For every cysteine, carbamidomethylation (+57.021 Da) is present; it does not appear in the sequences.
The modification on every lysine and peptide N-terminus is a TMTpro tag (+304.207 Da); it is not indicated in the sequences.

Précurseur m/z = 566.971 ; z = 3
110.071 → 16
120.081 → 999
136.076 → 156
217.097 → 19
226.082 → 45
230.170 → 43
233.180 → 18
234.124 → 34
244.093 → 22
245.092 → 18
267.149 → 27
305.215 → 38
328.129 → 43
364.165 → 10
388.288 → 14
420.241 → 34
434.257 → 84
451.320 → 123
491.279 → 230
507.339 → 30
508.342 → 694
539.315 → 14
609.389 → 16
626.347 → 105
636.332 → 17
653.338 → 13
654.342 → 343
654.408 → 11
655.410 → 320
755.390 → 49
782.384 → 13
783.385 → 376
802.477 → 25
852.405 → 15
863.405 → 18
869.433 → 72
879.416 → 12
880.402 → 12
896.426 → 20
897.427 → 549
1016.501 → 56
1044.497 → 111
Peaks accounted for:
* 451.320 = y1
* 508.342 = y2
* 655.410 = y3
* 802.477 = y4
* 434.257 = b1
* 491.279 = b2
* 654.342 = b3
* 783.385 = b4
* 897.427 = b5
* 1044.497 = b6
* 636.332 = b3-H2O
* 879.416 = b5-H2O
* 880.402 = b5-NH3
* 626.347 = a3
* 755.390 = a4
* 869.433 = a5
* 1016.501 = a6
* 226.082 = internal-EN-H2O
* 244.093 = internal-EN
* 120.081 = F immonium
* 136.076 = Y immonium
* 305.215 = intact tag
Suggested sequence: EGYENFFGK
Chance of being right: 99%
Monoisotopic mass: 1697.8910 Da; Explained intensity: 91%; Backbone bonds with an ion: 8 of 8; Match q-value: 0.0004; Species: Rattus norvegicus; Residues whose order the peaks leave open: none

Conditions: Source organism: Rattus norvegicus. Digest: trypsin. Mass spectrometer used: Q Exactive HF.